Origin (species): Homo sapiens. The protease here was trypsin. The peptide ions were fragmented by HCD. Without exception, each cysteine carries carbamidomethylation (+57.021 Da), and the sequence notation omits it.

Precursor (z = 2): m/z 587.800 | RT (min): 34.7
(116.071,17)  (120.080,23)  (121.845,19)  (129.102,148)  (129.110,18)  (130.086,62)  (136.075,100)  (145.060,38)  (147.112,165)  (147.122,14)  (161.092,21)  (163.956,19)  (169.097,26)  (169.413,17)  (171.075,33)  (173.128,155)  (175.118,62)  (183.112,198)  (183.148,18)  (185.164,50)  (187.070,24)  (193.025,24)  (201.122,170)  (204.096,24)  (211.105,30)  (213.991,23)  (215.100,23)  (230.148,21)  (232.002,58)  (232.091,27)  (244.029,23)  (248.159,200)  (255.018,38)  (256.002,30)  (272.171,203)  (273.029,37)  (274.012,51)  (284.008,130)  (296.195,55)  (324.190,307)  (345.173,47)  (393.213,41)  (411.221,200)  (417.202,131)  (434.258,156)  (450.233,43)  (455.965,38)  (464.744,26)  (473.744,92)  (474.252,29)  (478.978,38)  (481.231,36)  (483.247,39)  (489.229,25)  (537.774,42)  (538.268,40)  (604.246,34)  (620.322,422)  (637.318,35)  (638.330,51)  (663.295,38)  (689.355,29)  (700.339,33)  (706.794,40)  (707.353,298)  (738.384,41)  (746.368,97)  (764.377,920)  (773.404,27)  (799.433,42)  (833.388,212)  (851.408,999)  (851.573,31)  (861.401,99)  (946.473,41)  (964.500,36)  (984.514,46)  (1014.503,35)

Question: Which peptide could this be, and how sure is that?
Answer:
1) (pyro)-QVLSGSGESVTK, probability 99%

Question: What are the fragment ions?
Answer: 129.102 -> y1-H2O, 130.086 -> y1-NH3, 145.060 -> internal SG, 147.112 -> y1, 173.128 -> internal LS-CO, 183.112 -> a2, 187.070 -> internal GE, 201.122 -> internal LS, 211.105 -> b2, 230.148 -> y2-H2O, 232.091 -> internal SGS, 248.159 -> y2, 296.195 -> a3, 324.190 -> b3, 345.173 -> y7-H2O²⁺, 393.213 -> b4-H2O, 411.221 -> b4, 417.202 -> y9-H2O²⁺, 434.258 -> y4, 450.233 -> b5-H2O, 473.744 -> y10-H2O²⁺, 620.322 -> y6, 707.353 -> y7, 746.368 -> y8-H2O, 764.377 -> y8, 833.388 -> y9-H2O, 851.408 -> y9, 946.473 -> y10-H2O